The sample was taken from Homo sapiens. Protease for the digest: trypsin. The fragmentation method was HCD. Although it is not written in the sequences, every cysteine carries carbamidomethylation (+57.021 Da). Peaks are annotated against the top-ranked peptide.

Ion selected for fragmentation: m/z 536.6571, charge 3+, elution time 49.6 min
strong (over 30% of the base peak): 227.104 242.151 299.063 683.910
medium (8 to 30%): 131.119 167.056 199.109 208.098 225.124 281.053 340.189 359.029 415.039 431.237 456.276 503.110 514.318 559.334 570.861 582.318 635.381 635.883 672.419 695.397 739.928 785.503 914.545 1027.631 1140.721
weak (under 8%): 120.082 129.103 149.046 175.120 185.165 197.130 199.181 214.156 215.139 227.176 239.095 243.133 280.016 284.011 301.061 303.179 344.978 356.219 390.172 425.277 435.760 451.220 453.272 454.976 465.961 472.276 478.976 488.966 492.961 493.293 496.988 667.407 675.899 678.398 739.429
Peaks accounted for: 175.120 y1; 199.109 internal PE-CO; 199.181 internal IL-CO; 214.156 a2; 215.139 internal EI-CO; 225.124 b2-NH3; 227.104 internal PE; 227.176 internal IL; 242.151 b2; 243.133 internal EI; 303.179 y2; 340.189 internal PEI; 356.219 internal EIL; 431.237 y3; 451.220 b4-NH3; 453.272 internal PEIL; 456.276 y11^3+; 514.318 y8^2+; 559.334 y4; 570.861 y9^2+; 582.318 internal PEILE; 635.381 y10^2+; 635.883 y10^2+ 13C; 672.419 y5; 683.910 y11^2+; 695.397 internal PEILEL; 739.429 y12-NH3^2+; 785.503 y6; 914.545 y7; 1027.631 y8; 1140.721 y9
Best candidate: IQPEILELIKQQR [99%]
Modified residues: none
Formula: C72H126N20O21
Theoretical neutral mass: 1606.9406 Da
Explained intensity: 65%
Precursor neutral mass: 1606.949 Da